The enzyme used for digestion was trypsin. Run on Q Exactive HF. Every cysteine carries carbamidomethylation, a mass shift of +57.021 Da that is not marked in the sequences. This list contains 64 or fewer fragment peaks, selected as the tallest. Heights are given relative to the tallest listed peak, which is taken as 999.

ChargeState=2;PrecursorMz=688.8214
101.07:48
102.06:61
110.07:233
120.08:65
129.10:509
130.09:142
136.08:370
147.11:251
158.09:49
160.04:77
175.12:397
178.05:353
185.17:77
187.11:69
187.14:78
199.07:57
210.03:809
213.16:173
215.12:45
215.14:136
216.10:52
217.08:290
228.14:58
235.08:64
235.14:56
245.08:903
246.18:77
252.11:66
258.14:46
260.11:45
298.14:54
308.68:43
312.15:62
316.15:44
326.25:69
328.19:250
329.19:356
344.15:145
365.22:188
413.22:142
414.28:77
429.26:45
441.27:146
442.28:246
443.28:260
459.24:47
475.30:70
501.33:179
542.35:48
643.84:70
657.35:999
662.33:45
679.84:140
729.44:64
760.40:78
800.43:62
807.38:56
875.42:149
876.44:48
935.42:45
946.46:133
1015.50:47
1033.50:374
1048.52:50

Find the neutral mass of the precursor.
Evaluating 2 × (m/z − 1.00728) gives 1375.628 Da.

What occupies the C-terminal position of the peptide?
Lysine (K)

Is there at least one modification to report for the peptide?
No reportable modification.

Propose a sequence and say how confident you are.
DEVSADYIAHEK
Certainty: 99%

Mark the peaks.
102.06,imm E
110.07,imm H
129.10,y1-18
130.09,y1-17
136.08,imm Y
147.11,y1
217.08,a2
245.08,b2
258.14,y2-18
316.15,a3
344.15,b3
413.22,y3
760.40,y6
875.42,y7
946.46,y8
1015.50,y9-18
1033.50,y9